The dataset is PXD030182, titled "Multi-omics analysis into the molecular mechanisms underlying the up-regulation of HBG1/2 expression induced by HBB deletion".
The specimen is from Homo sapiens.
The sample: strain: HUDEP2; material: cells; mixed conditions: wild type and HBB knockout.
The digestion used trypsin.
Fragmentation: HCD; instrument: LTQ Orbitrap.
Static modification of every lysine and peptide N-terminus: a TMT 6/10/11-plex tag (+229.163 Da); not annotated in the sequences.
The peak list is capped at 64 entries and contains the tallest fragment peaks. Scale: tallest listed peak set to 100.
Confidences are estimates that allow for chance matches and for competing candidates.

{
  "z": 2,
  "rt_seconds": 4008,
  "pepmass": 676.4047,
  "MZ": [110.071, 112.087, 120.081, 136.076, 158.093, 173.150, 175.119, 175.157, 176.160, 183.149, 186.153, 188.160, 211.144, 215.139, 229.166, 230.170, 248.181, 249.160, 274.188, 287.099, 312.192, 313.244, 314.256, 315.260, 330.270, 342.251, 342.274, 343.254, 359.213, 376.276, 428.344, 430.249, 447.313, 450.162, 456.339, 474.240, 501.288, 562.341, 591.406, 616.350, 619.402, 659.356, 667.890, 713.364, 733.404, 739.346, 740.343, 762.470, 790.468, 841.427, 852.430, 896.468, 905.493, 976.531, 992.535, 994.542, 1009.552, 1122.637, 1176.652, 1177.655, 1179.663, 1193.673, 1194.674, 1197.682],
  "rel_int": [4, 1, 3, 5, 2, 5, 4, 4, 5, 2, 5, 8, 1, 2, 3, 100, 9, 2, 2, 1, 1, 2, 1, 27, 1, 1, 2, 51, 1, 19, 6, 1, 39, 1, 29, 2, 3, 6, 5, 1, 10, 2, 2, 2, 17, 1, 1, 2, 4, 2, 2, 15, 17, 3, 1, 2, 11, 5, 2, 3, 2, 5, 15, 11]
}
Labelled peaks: y1 +K at 376.276, y2 +A at 447.313, y3 +D at 562.341, y5 +GN at 733.404, y6 +Y at 896.468, y7 +L at 1009.552, b1 +L at 343.254, b2 +L at 456.339, b3 +Y at 619.402, b5 +GN at 790.468, b6 +D at 905.493, b7 +A at 976.531, y4-NH3 at 659.356, y7-NH3 at 992.535, a1 at 315.260, a2 at 428.344, a3 at 591.406, a5 at 762.470, p-NH3^2 at 667.890, int GND at 287.099, int YGND at 450.162, imm(Y) at 136.076, intact tag at 230.170
Leading candidate: LLYGNDAK
Posterior probability: 99%
Other possibilities: none close
Formula: C56[13C]8H104N12[15N]2O17
Share of listed intensity explained: 74%
Source protein: Large ribosomal subunit protein mL37 (MRPL37, Q9BZE1)
Position in protein: 327-334
Protein's organism: Homo sapiens
Precursor neutral mass: 1350.795 Da
Order taken from the database: G4-N5